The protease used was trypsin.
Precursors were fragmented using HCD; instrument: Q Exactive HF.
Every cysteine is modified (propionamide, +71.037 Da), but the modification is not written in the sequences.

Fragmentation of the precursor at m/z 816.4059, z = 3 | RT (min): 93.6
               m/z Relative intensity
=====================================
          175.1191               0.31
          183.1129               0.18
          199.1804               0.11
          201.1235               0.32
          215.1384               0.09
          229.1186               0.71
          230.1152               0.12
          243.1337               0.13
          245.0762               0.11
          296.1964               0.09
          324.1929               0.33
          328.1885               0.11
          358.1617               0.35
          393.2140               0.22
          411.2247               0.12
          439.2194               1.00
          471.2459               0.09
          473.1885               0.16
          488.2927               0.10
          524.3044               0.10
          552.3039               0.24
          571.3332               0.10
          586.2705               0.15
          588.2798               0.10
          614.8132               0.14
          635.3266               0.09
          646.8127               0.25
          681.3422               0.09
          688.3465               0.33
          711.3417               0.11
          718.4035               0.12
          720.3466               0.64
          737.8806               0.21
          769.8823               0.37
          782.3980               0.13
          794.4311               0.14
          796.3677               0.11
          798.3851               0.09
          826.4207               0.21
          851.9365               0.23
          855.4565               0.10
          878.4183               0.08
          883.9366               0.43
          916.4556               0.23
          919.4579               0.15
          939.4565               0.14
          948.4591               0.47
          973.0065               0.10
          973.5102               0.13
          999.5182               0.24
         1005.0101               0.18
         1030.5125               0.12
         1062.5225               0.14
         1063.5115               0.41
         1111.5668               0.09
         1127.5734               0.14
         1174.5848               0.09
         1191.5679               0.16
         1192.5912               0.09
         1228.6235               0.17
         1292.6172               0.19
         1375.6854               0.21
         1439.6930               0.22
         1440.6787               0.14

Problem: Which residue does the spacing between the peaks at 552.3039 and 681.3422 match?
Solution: Gap of 129.0383 observed, consistent with residue mass 129.0426 for glutamate (E).

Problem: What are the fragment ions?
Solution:
175.1191,y1+ +R
488.2927,y4+ +ANK
635.3266,y5+ +M[+15.9949]
782.3980,y6+ +F
919.4579,y7+ +H
1063.5115,y9+ +GS
1191.5679,y10+ +Q
1292.6172,y11+ +T
646.8127,y11++
1439.6930,y12+ +F
720.3466,y12++
769.8823,y13++ +V
826.4207,y14++ +L
883.9366,y15++ +D
948.4591,y16++ +E
1062.5225,y18++ +DL
324.1929,b3+ +[-17.0265]-QVL
439.2194,b4+ +D
552.3039,b5+ +L
681.3422,b6+ +E
796.3677,b7+ +D
571.3332,y5-CH4SO+
718.4035,y6-CH4SO+
855.4565,y7-CH4SO+
999.5182,y9-CH4SO+
1127.5734,y10-CH4SO+
1228.6235,y11-CH4SO+
614.8132,y11-CH4SO++
1375.6854,y12-CH4SO+
688.3465,y12-CH4SO++
711.3417,y12-H2O++
737.8806,y13-CH4SO++
851.9365,y15-CH4SO++
916.4556,y16-CH4SO++
939.4565,y16-H2O++
1030.5125,y18-CH4SO++
183.1129,a2+
296.1964,a3+
411.2247,a4+
524.3044,a5+
201.1235,int. LD-CO
215.1384,int. LE-CO
229.1186,int. LD
230.1152,int. TQ
243.1337,int. LE
245.0762,int. ED
328.1885,int. VLD
358.1617,int. DLE
471.2459,int. LDLE
473.1885,int. DLED

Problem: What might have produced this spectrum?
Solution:
1. [-17.0265]-QVLDLEDLVFTQGSHFM[+15.9949]ANKR (0.99)